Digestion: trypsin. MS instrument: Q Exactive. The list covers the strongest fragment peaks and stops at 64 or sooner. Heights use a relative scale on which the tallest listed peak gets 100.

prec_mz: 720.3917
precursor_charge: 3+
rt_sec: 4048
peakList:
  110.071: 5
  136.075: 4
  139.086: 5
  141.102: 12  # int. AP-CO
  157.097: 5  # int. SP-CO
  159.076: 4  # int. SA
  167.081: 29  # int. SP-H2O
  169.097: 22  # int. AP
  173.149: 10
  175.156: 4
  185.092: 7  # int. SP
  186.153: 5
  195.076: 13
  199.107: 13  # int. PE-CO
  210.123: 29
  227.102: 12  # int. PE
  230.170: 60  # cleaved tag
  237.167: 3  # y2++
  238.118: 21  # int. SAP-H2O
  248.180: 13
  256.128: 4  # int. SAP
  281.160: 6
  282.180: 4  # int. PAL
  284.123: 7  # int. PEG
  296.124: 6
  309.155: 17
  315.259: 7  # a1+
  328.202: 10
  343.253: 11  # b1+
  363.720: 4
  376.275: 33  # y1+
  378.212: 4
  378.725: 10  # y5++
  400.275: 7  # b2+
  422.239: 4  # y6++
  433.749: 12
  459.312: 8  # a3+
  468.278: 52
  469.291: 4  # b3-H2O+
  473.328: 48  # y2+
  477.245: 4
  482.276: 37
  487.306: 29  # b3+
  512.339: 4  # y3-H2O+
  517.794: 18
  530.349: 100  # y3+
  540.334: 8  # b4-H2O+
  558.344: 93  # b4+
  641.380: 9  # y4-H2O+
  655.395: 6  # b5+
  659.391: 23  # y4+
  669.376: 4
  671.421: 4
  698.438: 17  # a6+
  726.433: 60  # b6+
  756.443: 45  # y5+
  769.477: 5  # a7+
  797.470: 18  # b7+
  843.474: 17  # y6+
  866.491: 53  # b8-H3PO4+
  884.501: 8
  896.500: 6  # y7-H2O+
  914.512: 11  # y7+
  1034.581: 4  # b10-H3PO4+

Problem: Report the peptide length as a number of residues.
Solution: Its length is 18 residues.

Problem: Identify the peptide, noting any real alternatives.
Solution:
1. [TMT6plex]-LGSAPAAS[Phospho]PALASPEGPK[TMT6plex] - very high

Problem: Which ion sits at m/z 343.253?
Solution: The ion at m/z 343.253 is b1+, corresponding to the first residue (L), charge 1+.

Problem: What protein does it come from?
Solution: Coiled-coil domain-containing protein 9B (CCDC9B, Q6ZUT6), residues 380 to 397.

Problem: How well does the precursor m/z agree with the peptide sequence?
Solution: m/z (calc) = 720.3886; error = +4.3 ppm.

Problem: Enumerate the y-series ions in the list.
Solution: y1, y2, y3, y4, y5, y6 and y7.